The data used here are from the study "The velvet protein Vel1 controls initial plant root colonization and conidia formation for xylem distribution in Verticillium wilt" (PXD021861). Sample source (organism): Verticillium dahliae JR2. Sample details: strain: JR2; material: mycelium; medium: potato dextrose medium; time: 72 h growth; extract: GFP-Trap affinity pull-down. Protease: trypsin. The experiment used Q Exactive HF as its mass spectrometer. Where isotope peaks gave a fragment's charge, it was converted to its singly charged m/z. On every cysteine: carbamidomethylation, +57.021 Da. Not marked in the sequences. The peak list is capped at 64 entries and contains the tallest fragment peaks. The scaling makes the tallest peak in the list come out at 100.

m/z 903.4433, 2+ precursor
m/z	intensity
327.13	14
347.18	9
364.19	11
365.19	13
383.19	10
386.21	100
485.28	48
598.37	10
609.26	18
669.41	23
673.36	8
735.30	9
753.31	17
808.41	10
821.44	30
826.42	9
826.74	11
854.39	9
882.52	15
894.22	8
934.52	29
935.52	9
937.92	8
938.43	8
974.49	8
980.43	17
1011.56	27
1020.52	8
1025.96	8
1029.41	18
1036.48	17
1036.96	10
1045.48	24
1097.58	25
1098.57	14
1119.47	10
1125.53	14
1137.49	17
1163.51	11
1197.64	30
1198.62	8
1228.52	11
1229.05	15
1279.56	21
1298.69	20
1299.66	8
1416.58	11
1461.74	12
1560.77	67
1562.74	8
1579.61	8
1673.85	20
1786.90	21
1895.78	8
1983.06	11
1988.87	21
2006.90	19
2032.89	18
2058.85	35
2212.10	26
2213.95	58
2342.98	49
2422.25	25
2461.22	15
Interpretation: ESQYTWENVAIVPGGR
Assignment confidence: confident
Chemical formula: C80H120N22O26; Calculated mass: 1804.8744 Da; Mass error: -1.3 ppm; Explained intensity: 29%; Cleavages seen: 9 of 15; Residues the ladder does not order: E1-Q3, N8-V9, P13-R16
Peak annotations:
386.21,y4+
485.28,y5+
598.37,y6+
669.41,y7+
882.52,y9+
1011.56,y10+
1197.64,y11+
1298.69,y12+
1461.74,y13+
609.26,b5+
1137.49,b9+
327.13,b3-H2O+
1119.47,b9-H2O+